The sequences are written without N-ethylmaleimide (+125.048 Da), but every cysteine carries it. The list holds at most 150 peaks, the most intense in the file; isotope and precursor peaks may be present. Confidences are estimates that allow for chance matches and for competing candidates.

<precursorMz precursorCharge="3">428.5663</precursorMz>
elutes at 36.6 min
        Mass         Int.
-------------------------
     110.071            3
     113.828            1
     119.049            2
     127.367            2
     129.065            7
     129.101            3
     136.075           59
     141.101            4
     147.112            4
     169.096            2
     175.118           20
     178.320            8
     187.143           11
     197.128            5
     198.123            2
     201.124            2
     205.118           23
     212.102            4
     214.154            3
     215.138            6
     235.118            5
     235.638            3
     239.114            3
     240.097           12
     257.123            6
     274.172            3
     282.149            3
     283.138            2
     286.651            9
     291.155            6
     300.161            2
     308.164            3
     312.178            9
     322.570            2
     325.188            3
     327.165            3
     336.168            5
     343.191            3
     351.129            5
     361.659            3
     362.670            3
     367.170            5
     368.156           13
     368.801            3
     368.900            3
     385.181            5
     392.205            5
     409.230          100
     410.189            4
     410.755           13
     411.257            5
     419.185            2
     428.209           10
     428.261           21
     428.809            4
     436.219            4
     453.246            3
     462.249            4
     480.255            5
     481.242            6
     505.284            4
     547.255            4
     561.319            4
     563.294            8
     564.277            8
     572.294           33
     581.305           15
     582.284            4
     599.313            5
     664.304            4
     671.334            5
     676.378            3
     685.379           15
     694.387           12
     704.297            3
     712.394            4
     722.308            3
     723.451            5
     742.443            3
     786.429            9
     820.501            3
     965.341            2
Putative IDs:
#1 QQQITLYPHR: 99%
Modified residues: none
Formula: C57H90N18O16
Calculated mass: 1282.6782 Da
Mass error: -0.9 ppm
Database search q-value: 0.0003
Measured neutral mass: 1282.677 Da
Order not fixed by the main ion series: none
Fragment assignments:
| m/z | ion |
|---|---|
| 175.118 | y1+ |
| 312.178 | y2+ |
| 409.230 | y3+ |
| 205.118 | y3++ |
| 572.294 | y4+ |
| 286.651 | y4++ |
| 685.379 | y5+ |
| 343.191 | y5++ |
| 786.429 | y6+ |
| 257.123 | b2+ |
| 385.181 | b3+ |
| 599.313 | b5+ |
| 712.394 | b6+ |
| 392.205 | y3-NH3+ |
| 505.284 | y8-H2O++ |
| 239.114 | b2-H2O+ |
| 240.097 | b2-NH3+ |
| 367.170 | b3-H2O+ |
| 368.156 | b3-NH3+ |
| 480.255 | b4-H2O+ |
| 481.242 | b4-NH3+ |
| 581.305 | b5-H2O+ |
| 582.284 | b5-NH3+ |
| 694.387 | b6-H2O+ |
| 187.143 | int IT-CO |
| 197.128 | int IT-H2O |
| 215.138 | int IT |
| 235.118 | int PH |
| 110.071 | Imm-H |
| 136.075 | Imm-Y |

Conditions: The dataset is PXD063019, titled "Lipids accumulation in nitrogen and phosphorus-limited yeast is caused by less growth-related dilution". Species listed for the study: Yarrowia lipolytica and Rhodotorula toruloides. Recorded for this sample: strain: IFO0880; material: cells; method: label-free data-dependent acquisition, Orbitrap Fusion Lumos. Digestion enzyme: trypsin. The fragments were produced by HCD.